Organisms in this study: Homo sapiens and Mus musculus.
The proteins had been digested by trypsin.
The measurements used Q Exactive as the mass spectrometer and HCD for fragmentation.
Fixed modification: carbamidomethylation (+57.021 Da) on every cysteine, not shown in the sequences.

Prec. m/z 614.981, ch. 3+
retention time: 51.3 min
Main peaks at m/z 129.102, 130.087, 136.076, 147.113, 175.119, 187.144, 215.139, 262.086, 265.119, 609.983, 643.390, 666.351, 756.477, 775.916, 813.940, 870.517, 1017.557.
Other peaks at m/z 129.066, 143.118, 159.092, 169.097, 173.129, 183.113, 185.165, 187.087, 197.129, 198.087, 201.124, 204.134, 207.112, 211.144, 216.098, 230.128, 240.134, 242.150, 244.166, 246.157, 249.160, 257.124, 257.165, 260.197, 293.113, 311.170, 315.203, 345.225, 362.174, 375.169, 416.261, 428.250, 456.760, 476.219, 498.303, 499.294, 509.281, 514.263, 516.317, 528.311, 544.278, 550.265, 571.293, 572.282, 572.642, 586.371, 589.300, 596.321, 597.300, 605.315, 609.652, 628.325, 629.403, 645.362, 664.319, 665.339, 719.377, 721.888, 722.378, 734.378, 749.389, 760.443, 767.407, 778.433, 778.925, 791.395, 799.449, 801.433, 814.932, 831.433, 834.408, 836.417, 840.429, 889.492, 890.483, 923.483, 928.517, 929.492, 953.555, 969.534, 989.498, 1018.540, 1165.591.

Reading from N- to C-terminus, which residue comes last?
K, lysine.

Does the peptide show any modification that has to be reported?
No modification to report.

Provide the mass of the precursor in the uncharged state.
1841.921 Da, found by subtracting 1.00728 from the m/z and multiplying the difference by 3.

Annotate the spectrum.
y1 +K at 147.113, y2 +I at 260.197, y4 +QQ at 516.317, y5 +I at 629.403, y5 2+ at 315.203, y6 +M at 760.443, y7 +E at 889.492, y8 +E at 1018.540, y9 +F at 1165.591, y12 2+ +KEK at 775.916, y13 2+ +E at 840.429, b2 +YE at 293.113, b10 2+ at 664.319, y1-H2O at 129.102, y1-NH3 at 130.087, y4-H2O at 498.303, y4-NH3 at 499.294, y12-NH3 2+ at 767.407, y13-H2O 2+ at 831.433, a2 at 265.119, imm. Y at 136.076

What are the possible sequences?
YEKEKFEEMIQQIK - 0.99

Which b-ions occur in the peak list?
b2 and b10.